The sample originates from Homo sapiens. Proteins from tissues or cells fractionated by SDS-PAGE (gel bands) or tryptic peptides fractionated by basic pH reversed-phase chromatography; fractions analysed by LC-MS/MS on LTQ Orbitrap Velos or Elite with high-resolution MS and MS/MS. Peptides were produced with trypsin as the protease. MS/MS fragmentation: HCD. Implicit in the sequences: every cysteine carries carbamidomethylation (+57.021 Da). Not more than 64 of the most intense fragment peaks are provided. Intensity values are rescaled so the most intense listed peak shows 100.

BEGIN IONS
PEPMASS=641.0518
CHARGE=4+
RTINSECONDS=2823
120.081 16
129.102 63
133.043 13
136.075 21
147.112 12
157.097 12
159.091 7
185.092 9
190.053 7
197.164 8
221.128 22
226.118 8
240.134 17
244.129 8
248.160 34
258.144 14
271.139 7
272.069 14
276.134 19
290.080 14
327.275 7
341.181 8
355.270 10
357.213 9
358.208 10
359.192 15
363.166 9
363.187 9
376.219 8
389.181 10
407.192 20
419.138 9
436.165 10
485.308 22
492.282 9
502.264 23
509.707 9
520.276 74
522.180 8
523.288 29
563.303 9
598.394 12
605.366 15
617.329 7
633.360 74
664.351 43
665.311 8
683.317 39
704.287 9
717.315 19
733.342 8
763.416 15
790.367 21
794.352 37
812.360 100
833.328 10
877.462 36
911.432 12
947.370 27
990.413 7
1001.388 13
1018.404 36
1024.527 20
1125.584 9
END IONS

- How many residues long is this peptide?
  Number of residues: 21.

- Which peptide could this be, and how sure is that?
  YDKIIPSCCKAENAVECFQTK
Estimated confidence: secure

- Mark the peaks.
  y(1) 147.112 | y(2) 248.160 | y(3) 376.219 | y(4) 523.288 | y(5) 683.317 | y(6) 812.360 | y(7) 911.432 | b(3) 407.192 | b(4) 520.276 | b(5) 633.360 | b(12)^2 733.342 | b(13)^2 790.367 | y(1)-H2O 129.102 | y(3)-H2O 358.208 | y(3)-NH3 359.192 | y(5)-H2O 665.311 | y(6)-H2O 794.352 | b(3)-H2O 389.181 | b(4)-H2O 502.264 | a(4) 492.282 | a(5) 605.366 | int. PS-CO 157.097 | int. PS 185.092 | int. DK 244.129 | int. EC-H2O 272.069 | int. FQ 276.134 | int. EC 290.080 | int. KII 355.270 | int. DKI 357.213 | int. CFQ 436.165 | int. PSCCKA 704.287 | imm. F 120.081 | imm. C(cam) 133.043 | imm. Y 136.075